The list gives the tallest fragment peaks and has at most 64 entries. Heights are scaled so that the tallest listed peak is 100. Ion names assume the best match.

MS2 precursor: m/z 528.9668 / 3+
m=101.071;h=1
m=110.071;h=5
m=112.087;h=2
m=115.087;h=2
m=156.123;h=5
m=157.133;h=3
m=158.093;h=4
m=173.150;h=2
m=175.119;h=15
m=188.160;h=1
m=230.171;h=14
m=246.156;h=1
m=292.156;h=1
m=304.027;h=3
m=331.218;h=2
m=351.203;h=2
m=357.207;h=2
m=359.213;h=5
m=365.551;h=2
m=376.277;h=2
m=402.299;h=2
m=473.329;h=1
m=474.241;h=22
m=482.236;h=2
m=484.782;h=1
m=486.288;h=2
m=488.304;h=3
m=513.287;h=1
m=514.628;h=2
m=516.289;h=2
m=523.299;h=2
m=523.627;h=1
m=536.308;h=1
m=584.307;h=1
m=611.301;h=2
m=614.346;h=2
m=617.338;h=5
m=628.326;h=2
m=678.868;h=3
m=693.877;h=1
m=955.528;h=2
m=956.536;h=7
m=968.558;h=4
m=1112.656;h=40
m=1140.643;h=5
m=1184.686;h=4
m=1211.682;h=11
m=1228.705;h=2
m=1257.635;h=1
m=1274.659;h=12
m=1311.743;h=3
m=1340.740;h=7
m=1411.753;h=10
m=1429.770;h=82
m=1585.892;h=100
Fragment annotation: immonium Q at 101.071 | immonium H at 110.071 | immonium R-NH3 at 112.087 | y1-NH3 at 158.093 | y1 at 175.119 | intact tag at 230.171 | y2 at 246.156 | a1 at 331.218 | b1 at 359.213 | b2 at 474.241 | b4++ at 484.782 | y5 at 516.289 | b3 at 611.301 | y6 at 617.338 | b4 at 968.558 | b6 at 1140.643 | b7 at 1211.682
Sequences that fit:
1. (tmt)-EDHK(tmt)TAAQAR, probability 99%
Modified residues: a TMT 6/10/11-plex tag on the N-terminus and a TMT 6/10/11-plex tag on K4
Theoretical neutral mass: 1583.8785 Da
Error: +0.0 ppm
Bonds covered: 9 of 9
Neutral mass: 1583.879 Da
Peptide ends: one end was not made by the enzyme
Order taken from the database: none

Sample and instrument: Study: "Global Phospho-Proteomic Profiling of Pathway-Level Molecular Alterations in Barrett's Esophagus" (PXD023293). The biological source of the sample is Homo sapiens. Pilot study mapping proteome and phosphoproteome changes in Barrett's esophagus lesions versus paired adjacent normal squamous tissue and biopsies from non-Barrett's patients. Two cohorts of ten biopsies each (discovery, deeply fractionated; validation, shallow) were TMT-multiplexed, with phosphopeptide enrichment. The peptides result from digestion with trypsin. Acquired on Q Exactive HF-X. The software merged each recognised isotope cluster into one peak at charge 1.